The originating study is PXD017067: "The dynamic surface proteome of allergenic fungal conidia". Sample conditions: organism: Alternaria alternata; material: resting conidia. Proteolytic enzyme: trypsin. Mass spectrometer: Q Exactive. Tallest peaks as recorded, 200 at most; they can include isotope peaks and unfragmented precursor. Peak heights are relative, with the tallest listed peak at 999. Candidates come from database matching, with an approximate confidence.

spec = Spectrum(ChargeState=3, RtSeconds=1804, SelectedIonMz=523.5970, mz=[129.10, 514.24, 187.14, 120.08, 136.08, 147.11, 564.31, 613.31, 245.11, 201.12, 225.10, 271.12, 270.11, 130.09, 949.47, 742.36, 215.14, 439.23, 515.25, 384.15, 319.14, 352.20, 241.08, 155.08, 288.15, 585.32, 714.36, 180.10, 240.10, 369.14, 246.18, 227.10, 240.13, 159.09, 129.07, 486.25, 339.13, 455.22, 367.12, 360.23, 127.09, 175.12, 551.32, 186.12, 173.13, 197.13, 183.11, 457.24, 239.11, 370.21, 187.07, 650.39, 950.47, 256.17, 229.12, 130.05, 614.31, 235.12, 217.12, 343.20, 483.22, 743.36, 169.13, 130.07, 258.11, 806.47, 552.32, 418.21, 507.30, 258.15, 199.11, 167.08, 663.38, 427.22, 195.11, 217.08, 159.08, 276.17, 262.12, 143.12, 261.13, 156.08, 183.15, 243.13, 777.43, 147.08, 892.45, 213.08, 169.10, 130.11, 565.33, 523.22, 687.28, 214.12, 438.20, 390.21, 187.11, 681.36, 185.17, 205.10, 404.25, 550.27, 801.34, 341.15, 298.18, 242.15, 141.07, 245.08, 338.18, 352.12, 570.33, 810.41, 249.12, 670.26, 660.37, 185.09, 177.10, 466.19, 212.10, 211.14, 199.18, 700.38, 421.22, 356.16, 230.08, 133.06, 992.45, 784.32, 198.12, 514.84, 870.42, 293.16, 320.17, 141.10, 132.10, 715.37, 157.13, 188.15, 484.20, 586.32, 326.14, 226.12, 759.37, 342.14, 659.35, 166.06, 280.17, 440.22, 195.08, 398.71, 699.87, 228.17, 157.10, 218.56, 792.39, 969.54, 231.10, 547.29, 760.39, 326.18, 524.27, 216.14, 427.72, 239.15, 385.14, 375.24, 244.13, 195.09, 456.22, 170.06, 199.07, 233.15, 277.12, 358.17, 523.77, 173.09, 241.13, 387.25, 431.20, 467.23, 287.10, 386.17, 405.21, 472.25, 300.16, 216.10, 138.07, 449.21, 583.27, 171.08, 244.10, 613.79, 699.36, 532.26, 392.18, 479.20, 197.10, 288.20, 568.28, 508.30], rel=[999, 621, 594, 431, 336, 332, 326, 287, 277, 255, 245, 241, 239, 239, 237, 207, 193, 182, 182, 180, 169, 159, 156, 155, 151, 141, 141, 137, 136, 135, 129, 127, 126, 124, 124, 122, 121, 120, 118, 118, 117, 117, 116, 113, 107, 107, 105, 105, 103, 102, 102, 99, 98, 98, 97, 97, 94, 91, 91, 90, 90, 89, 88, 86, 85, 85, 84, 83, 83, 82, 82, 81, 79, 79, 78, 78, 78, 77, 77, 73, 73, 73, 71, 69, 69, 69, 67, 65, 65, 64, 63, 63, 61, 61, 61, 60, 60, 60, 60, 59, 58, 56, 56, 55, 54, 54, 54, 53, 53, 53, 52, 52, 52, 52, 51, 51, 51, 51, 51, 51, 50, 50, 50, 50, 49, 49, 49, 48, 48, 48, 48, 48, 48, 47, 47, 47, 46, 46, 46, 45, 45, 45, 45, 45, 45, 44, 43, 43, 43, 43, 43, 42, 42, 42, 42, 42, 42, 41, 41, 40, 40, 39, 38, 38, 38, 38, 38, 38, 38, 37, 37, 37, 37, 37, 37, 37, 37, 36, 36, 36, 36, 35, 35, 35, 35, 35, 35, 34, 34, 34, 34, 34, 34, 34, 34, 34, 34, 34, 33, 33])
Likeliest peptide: MRPEVEQELSHTL
Reliability: almost certain
Lower-ranked matches: nothing close
Elemental formula: C66H109N19O23S; Error: +1.7 ppm; Explained intensity: 18%; Backbone bonds with an ion: 9 of 12; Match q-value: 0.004; Measured neutral mass: 1567.769 Da; Specificity: one end was not made by the enzyme
Ion assignments:
* 132.10 = y(1)
* 233.15 = y(2)
* 370.21 = y(3)
* 457.24 = y(4)
* 699.36 = y(6)
* 288.15 = b(2)
* 514.24 = b(4)
* 613.31 = b(5)
* 742.36 = b(6)
* 870.42 = b(7)
* 215.14 = y(2)-H2O
* 352.20 = y(3)-H2O
* 439.23 = y(4)-H2O
* 552.32 = y(5)-H2O
* 681.36 = y(6)-H2O
* 405.21 = y(7)-H2O^2+
* 271.12 = b(2)-NH3
* 486.25 = a(4)
* 585.32 = a(5)
* 714.36 = a(6)
* 515.25 = b(4) 13C
* 614.31 = b(5) 13C
* 715.37 = a(6) 13C
* 743.36 = b(6) 13C